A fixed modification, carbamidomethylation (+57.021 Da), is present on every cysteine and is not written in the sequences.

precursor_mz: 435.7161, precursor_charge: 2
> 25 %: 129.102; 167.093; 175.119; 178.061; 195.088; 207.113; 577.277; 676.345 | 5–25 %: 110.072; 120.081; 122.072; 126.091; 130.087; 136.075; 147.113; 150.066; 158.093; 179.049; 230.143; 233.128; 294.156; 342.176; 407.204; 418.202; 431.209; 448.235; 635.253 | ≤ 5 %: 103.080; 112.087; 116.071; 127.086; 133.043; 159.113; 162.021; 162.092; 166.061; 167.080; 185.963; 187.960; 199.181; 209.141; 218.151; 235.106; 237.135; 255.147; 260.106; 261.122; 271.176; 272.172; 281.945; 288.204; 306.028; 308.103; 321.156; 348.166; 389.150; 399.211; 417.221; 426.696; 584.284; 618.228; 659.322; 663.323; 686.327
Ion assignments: [(175.119, "y(1) +R"), (288.204, "y(2) +L"), (448.235, "y(3) +C"), (577.277, "y(4) +E"), (676.345, "y(5) +V"), (407.204, "y(6) 2+ +H"), (195.088, "b(2) +GH"), (294.156, "b(3) +V"), (158.093, "y(1)-NH3"), (271.176, "y(2)-NH3"), (431.209, "y(3)-NH3"), (659.322, "y(5)-NH3"), (167.093, "a(2)"), (209.141, "internal HV-CO"), (237.135, "internal HV"), (389.150, "internal VEC"), (110.072, "Imm-H"), (112.087, "Imm-R-NH3"), (133.043, "Imm-C(cam)")]
Sequence: GHVECLR
Confidence: 99%
Other contenders: none
Modifications: only the fixed ones
Chemical formula: C35H59N13O11S
Cleavages seen: 6 of 6
From protein: Ankycorbin (RAI14, Q9P0K7)
Neutral mass: 869.418 Da
Order not shown by the fragments: none

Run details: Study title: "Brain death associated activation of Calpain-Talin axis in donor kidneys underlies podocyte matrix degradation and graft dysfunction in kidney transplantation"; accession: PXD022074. The sample is from Homo sapiens. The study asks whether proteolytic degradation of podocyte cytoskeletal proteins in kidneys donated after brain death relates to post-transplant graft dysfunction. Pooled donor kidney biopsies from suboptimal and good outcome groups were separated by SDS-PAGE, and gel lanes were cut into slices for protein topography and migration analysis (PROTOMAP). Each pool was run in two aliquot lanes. The sample: run type: fraction series; material: kidney cortex biopsy, pooled; fraction: gel slice 07. Proteins were subjected to digestion with trypsin. Acquired on Q Exactive HF.